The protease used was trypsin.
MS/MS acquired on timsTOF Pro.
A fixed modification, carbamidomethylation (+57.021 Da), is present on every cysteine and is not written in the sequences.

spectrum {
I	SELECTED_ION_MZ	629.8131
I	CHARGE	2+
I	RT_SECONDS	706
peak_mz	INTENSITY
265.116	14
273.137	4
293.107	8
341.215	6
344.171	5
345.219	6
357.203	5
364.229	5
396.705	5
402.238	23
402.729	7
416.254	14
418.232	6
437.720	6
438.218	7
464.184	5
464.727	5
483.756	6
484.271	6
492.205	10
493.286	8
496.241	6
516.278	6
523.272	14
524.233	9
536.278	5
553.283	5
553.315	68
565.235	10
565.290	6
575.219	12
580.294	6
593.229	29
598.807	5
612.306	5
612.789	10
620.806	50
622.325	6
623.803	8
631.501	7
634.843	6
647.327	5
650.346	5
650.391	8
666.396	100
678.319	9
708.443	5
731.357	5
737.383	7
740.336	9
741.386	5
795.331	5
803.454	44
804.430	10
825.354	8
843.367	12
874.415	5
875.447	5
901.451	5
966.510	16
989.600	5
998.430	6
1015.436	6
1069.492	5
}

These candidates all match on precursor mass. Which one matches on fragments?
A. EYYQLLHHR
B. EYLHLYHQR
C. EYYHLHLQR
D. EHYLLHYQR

EYYHLHLQR (C). Count of matched b and y ions: 4 for A, 2 for B, 9 for C and 1 for D.

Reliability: almost certain, 99%
Annotated peaks:
265.12	a2+
293.11	b2+
364.23	int(LHL)
402.24	y6++
416.25	y3+
464.18	int(YYH)
483.76	y7++
536.28	y4-NH3+
553.32	y4+
565.24	a4+
565.29	y8++
575.22	b4-H2O+
593.23	b4+
620.81	precursor-H2O++
666.40	y5+
803.45	y6+
825.35	b6-H2O+
843.37	b6+
966.51	y7+